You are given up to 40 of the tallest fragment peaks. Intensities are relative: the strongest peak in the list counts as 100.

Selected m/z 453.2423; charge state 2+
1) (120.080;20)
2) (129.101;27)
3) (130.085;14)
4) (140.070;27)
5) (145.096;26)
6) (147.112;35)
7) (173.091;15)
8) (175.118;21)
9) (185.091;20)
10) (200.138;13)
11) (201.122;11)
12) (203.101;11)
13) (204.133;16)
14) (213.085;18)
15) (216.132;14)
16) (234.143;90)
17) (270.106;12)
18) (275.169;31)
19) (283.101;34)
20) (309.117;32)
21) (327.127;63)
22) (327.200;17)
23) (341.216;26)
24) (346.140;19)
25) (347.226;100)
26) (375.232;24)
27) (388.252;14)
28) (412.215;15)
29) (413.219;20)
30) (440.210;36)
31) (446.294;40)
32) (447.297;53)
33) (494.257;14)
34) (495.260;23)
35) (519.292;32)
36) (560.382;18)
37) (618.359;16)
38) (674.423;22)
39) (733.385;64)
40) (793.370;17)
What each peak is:
mz,ion
147.112,y1
204.133,y2
275.169,y3
388.252,y4
519.292,y5
618.359,y6
733.385,y7
173.091,b2
129.101,y1-H2O
130.085,y1-NH3
270.106,b3-H2O
145.096,a2
346.140,int. DVM
Peptide: ATDVMIAGK
Probability correct: 0.99
Also possible: nothing close
Error: +1.4 ppm
Explained intensity: 29%
Cleavages seen: 7 of 8
Measured neutral mass: 904.470 Da
Order not fixed by the main ion series: A1-T2

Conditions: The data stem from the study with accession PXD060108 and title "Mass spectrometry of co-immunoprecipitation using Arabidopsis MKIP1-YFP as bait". In terms of species, the sample is from Arabidopsis thaliana. The sample: strain: Col-0; extract: anti-YFP co-immunoprecipitate. The digesting enzyme was trypsin. The instrument was Q Exactive. Note that fragments of known charge are reported as if singly charged.